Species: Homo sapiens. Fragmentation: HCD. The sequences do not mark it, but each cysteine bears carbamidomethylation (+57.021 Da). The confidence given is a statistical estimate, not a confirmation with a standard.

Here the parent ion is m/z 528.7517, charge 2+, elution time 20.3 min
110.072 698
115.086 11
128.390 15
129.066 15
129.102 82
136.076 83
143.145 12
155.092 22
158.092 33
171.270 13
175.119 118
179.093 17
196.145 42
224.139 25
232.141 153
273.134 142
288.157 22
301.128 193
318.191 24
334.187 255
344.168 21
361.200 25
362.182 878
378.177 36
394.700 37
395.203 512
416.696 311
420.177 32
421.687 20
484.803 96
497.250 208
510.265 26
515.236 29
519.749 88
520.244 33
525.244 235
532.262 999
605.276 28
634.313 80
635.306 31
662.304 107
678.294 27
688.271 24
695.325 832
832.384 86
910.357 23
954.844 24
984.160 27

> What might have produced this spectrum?
[-17.0265]-QIHYHYGR, 0.90

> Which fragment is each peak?
532.26,y4
362.18,b3
695.33,y5
110.07,imm(H)
395.20,y3
416.70,y6(2+)
334.19,a3
525.24,b4
497.25,a4
301.13,int. HY
232.14,y2
273.13,int. HY-28
175.12,y1
662.30,b5
519.75,precursor-18(2+)
832.38,y6
136.08,imm(Y)
634.31,a5
378.18,y3-17
158.09,y1-17
520.24,precursor-17(2+)
515.24,y4-17
678.29,y5-17
344.17,b3-18

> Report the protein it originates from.
Interferon-induced protein with tetratricopeptide repeats 5 (IFIT5, Q13325), residues 377 to 384.